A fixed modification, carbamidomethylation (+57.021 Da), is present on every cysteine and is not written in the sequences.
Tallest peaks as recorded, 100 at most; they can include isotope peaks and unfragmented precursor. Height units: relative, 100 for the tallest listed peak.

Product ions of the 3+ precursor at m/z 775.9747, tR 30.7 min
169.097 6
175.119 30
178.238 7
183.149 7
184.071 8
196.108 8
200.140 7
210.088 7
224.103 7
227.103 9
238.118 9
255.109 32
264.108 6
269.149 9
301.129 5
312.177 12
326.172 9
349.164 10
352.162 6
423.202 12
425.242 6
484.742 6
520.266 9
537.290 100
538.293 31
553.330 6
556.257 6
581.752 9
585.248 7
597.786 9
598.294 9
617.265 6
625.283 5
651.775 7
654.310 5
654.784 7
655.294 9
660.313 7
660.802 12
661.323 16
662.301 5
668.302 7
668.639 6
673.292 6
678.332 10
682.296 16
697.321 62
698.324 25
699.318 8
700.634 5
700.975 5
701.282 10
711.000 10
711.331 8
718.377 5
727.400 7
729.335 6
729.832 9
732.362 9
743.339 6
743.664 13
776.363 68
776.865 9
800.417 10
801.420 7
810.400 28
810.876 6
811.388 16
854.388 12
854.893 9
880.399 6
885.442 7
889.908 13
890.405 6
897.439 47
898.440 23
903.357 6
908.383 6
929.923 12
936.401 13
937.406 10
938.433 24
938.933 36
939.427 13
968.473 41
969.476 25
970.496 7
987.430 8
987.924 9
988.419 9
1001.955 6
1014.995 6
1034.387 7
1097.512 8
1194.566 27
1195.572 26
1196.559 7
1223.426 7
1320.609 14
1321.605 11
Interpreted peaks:
ion	m/z
y1	175.119
y2	312.177
y4	537.290
y4²⁺	269.149
y5	697.321
y5²⁺	349.164
y6	810.400
y7	897.439
y8	968.473
y8²⁺	484.742
y9	1097.512
y10	1194.566
y10²⁺	597.786
y17²⁺	987.430
y4-NH3	520.266
y7-NH3	880.399
y12-H3PO4	1320.609
y12-H3PO4²⁺	660.802
y12-NH3²⁺	701.282
y13-H3PO4²⁺	729.335
y14-H3PO4²⁺	810.876
y15-H3PO4²⁺	854.388
y16-H3PO4²⁺	889.908
y17-H3PO4²⁺	938.433
b4-H3PO4	255.109
b5-H3PO4	352.162
b6-H3PO4	423.202
b8-H3PO4	673.292
b11-H3PO4	1034.387
internal PA	169.097
internal PE	227.103
internal YH	301.129
y4 M+1	538.293
y5 M+1	698.324
y13-H3PO4²⁺ M+1	729.832
y15-H3PO4²⁺ M+1	854.893
y16-H3PO4²⁺ M+1	890.405
y7 M+1	898.440
y17-H3PO4²⁺ M+1	938.933
y17-H3PO4²⁺ M+2	939.427
y8 M+1	969.476
y17²⁺ M+1	987.924
y17²⁺ M+2	988.419
y10 M+1	1195.572
y12-H3PO4 M+1	1321.605
Possible peptides:
#1 AGGS(ph)PASYHGS(ph)PEASLCPQHR	0.99
Chemical formula: C90H138N30O37P2S
Calculated monoisotopic mass: 2324.9035 Da
Mass error: -0.5 ppm
Backbone bonds with an ion: 10 of 20
Protein: MKIAA1065 protein (Epn2, Q69ZS5)
Protein positions: 207-227
Organism: Mus musculus
Precursor neutral mass: 2324.902 Da

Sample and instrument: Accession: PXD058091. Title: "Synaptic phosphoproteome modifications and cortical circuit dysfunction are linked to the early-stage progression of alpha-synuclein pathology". Species sampled: Mus musculus. Sample details: strain: C57; material: sensorimotor cortex homogenate; treatment: monomeric alpha-synuclein (control); time: 3 months post-injection; extract: phosphopeptide enrichment (PolyMAC). Proteolysis: trypsin. Mass spectrometer Orbitrap Fusion Lumos, fragmentation HCD.